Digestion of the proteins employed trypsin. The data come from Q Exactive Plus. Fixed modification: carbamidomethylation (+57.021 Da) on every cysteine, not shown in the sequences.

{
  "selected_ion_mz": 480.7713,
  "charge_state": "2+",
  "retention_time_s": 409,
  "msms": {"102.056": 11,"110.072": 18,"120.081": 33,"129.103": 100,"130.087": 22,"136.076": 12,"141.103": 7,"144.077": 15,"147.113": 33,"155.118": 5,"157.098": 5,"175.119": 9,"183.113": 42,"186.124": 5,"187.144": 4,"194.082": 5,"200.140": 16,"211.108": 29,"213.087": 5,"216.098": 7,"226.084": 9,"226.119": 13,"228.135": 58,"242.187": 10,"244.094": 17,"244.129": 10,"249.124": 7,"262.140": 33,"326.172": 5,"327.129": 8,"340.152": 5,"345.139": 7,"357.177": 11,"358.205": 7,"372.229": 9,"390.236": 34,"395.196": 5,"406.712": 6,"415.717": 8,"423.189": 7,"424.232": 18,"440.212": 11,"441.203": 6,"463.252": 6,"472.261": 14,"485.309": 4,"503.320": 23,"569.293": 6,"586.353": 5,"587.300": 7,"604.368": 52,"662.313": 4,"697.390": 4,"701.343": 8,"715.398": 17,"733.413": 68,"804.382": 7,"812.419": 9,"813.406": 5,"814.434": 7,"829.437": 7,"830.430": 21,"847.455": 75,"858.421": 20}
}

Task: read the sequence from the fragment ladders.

With a charge of 2+, the precursor at m/z 480.7713 amounts to 959.528 Da as a neutral molecule.

y series, C-terminal residue first, counted from water plus a proton (19.018):
y1 147.113: +128.095 = K
y2 262.140: +115.027 = D
y3 390.236: +128.096 = K
y4 503.320: +113.084 = L/I
y5 604.368: +101.048 = T
y6 733.413: +129.045 = E
y7 847.455: +114.042 = N
Interval from the last y ion to the full peptide (MH+): 113.08 = L/I

From the N-terminus, the b series, with one proton (1.007) as its origin:
b2 228.135: +227.128 = a gap (could be A + R, or L/I + N, or Q + V, in either order)
b3 357.177: +129.042 = E
b? 814.434: +457.257 = an unresolved gap
What remains between the final b ion and the whole peptide (MH+, less water)? 128.09 = K

Peptide: LNETIKDK | calculated mass: 959.529 Da. Telling L from I takes more than these masses.

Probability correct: 99%
Matched peaks:
- 147.113: y1
- 262.140: y2
- 390.236: y3
- 503.320: y4
- 604.368: y5
- 733.413: y6
- 847.455: y7
- 424.232: y7^2
- 228.135: b2
- 357.177: b3
- 814.434: b7
- 129.103: y1-H2O
- 130.087: y1-NH3
- 244.129: y2-H2O
- 372.229: y3-H2O
- 485.309: y4-H2O
- 586.353: y5-H2O
- 715.398: y6-H2O
- 358.205: y6-H2O^2
- 829.437: y7-H2O
- 830.430: y7-NH3
- 415.717: y7-NH3^2
- 211.108: b2-NH3
- 340.152: b3-NH3
- 440.212: b4-H2O
- 441.203: b4-NH3
- 200.140: a2
- 472.261: p-NH3^2
- 216.098: internal NE-CO
- 226.084: internal NE-H2O
- 242.187: internal IK
- 244.094: internal NE
- 327.129: internal NET-H2O
- 345.139: internal NET
- 102.056: imm E